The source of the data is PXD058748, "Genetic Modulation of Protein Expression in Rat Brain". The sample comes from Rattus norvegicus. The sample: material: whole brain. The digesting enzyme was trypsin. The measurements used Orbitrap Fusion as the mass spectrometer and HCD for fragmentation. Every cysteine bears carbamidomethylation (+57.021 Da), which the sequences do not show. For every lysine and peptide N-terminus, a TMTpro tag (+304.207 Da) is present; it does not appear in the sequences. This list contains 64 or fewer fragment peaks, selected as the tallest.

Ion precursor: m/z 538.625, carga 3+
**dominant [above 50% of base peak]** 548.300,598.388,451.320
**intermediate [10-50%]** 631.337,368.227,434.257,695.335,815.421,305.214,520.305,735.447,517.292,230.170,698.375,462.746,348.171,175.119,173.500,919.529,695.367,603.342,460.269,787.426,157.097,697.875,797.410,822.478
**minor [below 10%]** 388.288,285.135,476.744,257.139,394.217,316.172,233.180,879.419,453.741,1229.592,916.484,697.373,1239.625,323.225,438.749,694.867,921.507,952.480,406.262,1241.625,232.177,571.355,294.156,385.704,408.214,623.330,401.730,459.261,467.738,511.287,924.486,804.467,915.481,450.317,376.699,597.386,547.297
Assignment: ENM[Oxidation]PSHFK, probability 0.99
Formula: C59[13C]14H114N14[15N]4O20S | Backbone bonds with an ion: 7 of 7 | Precursor neutral mass: 1612.853 Da | Residues whose order the peaks leave open: none
Assigned peaks: 257.139 internal HF-CO, 285.135 internal HF, 305.214 tag ion, 368.227 y3++, 406.262 a1, 434.257 b1, 451.320 y1, 460.269 y5++, 517.292 precursor-CH4SO+++, 520.305 a2, 548.300 b2, 598.388 y2, 631.337 b3-CH4SO, 695.335 b3, 735.447 y3, 804.467 y4-H2O, 815.421 b5-CH4SO, 822.478 y4, 879.419 b5, 919.529 y5, 952.480 b6-CH4SO